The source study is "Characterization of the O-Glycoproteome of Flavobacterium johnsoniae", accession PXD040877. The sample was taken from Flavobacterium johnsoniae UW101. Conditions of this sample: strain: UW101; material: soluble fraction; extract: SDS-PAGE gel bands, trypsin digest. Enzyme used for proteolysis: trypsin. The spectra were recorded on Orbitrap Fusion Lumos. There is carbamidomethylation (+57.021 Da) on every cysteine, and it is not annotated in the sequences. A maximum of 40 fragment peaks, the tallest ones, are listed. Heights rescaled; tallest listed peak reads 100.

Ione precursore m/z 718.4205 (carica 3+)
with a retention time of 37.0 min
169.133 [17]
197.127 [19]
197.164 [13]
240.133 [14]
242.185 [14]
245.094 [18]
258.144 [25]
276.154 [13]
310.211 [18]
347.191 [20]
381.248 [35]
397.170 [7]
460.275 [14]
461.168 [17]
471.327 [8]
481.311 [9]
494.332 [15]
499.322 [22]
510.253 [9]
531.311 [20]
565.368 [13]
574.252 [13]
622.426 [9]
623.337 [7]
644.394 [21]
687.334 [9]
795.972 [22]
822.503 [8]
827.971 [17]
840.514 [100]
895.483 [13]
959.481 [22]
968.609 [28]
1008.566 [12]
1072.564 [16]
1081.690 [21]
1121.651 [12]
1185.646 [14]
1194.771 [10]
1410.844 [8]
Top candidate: KLGSLPM(ox)SEILKPVIALAEK - 0.99
Modified residues: oxidation on M7; Elemental formula: C98H173N23O28S; Calculated mass: 2152.2541 Da; Error: -6.7 ppm; From protein: Glutathione hydrolase proenzyme (Fjoh_4506, A5FBB1); Species: Flavobacterium johnsoniae; Observed mass: 2152.240 Da
Fragment assignments: 276.154 y2, 347.191 y3, 460.275 y4, 531.311 y5, 644.394 y6, 840.514 y8, 968.609 y9, 1081.690 y10, 1194.771 y11, 1410.844 y13, 827.971 y15²⁺, 242.185 b2, 499.322 b5, 959.481 b9, 1072.564 b10, 1185.646 b11, 258.144 y2-H2O, 822.503 y8-H2O, 795.972 y15-CH4SO²⁺, 481.311 b5-H2O, 895.483 b9-CH4SO, 1008.566 b10-CH4SO, 1121.651 b11-CH4SO, 471.327 a5, 169.133 int. PV-CO, 197.127 int. PV, 245.094 int. PM(ox), 310.211 int. PVI, 381.248 int. PVIA, 461.168 int. PM(ox)SE, 494.332 int. PVIAL, 565.368 int. PVIALA, 574.252 int. PM(ox)SEI, 687.334 int. PM(ox)SEIL